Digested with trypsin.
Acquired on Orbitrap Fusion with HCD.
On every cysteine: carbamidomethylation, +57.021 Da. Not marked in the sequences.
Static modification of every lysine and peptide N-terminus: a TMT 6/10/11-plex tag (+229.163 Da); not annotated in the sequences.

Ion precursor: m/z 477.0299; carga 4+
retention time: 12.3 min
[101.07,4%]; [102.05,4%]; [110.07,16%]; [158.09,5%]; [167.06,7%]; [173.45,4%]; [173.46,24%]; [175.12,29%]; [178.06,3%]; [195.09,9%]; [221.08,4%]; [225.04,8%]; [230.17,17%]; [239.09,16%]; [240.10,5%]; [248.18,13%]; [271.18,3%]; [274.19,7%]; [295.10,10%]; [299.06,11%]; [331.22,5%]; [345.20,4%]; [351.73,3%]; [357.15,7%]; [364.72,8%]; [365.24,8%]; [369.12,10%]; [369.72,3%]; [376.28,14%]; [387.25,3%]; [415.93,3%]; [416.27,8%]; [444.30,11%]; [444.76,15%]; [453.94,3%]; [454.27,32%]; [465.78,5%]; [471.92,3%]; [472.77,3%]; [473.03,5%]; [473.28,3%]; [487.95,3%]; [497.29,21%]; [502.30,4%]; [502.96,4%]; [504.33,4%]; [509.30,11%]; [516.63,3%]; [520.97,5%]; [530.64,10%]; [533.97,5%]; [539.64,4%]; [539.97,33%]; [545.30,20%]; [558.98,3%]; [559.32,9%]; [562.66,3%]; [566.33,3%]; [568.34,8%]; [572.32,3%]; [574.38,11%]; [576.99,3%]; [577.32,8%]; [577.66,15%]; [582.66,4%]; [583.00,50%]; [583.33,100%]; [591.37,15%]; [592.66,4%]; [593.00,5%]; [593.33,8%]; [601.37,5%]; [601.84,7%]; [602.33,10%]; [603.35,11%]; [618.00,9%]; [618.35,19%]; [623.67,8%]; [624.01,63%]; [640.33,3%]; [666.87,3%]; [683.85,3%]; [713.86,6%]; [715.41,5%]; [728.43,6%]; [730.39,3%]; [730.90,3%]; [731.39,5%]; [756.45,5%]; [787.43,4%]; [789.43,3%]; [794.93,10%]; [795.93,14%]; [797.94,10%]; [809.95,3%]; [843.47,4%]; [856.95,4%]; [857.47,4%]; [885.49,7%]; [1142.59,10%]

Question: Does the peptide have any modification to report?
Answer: No, none.

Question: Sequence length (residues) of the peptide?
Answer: Number of residues: 10.

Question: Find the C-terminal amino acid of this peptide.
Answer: Arginine (R).

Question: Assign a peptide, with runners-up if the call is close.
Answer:
  DKADKDEQIR (99%)

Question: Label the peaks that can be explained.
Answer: 539.97 is b8+++, 454.27 is b6+++, 175.12 is y1, 497.29 is b7+++, 545.30 is y4, 230.17 is tag ion, 577.66 is b9+++, 444.76 is b4++, 509.30 is y6++, 602.33 is y8++, 416.27 is y3, 593.33 is y8-H2O++, 520.97 is y9+++, 158.09 is y1-NH3, 473.03 is p-NH3++++ iso1, 345.20 is b1, 102.05 is Imm-E, 101.07 is Imm-Q, 415.93 is b5+++, 271.18 is y2-NH3, 473.28 is p-NH3++++ iso2, 351.73 is b2++, 472.77 is p-NH3++++, 387.25 is b3++, 730.39 is KDEQ internal

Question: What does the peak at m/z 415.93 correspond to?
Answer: Assignment for m/z 415.93: b5+++, i.e. the first 5 residues (DKADK), charge 3+.